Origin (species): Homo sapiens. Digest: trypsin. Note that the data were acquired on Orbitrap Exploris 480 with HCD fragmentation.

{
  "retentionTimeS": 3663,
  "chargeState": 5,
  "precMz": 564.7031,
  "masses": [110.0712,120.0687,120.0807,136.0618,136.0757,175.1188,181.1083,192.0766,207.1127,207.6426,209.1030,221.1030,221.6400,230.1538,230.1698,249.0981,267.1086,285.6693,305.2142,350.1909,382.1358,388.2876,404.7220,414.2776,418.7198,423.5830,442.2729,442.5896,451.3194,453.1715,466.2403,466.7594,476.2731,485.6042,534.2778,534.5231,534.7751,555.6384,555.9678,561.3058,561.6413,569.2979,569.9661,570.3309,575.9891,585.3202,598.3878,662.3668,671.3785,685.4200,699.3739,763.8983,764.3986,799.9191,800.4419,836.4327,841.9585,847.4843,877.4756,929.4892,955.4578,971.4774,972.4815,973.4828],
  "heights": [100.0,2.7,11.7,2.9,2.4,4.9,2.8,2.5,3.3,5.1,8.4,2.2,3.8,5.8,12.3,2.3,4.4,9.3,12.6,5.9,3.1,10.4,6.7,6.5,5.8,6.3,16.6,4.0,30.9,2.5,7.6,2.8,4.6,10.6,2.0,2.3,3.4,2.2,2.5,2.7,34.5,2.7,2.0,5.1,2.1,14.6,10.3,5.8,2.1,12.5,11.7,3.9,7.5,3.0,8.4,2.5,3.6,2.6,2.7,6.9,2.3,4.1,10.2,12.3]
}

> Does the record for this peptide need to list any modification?
Yes, it has a TMTpro tag on the N-terminus, a TMTpro tag on K5 and a TMTpro tag on K16.

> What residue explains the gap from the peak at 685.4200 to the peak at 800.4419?
The distance between the peaks is 115.0219, which fits the residue mass of aspartate (D), 115.0269.

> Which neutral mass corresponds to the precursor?
In daltons, 2818.479, from (m/z − 1.00728) × 5.

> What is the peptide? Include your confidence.
(tmtpro)-HQEHK(tmtpro)GEIDAHEDSFK(tmtpro) 0.99

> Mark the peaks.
{"imm. H": 110.0712, "imm. F": 120.0807, "internal-AH-CO": 181.1083, "internal-AH": 209.1030, "b1++": 221.6400, "internal-EH-H2O": 249.0981, "internal-EH": 267.1086, "b2++": 285.6693, "tag ion": 305.2142, "b3++": 350.1909, "internal-HED": 382.1358, "a1+": 414.2776, "b4++": 418.7198, "b5+++": 423.5830, "b1+": 442.2729, "b6+++": 442.5896, "y1+": 451.3194, "internal-DAHE": 453.1715, "b7+++": 485.6042, "b9+++": 561.6413, "y7++": 569.2979, "b2+": 570.3309, "b10+++": 585.3202, "y2+": 598.3878, "a3+": 671.3785, "y3+": 685.4200, "b3+": 699.3739, "y4+": 800.4419, "b4+": 836.4327, "b9++": 841.9585, "b10++": 877.4756, "y5+": 929.4892}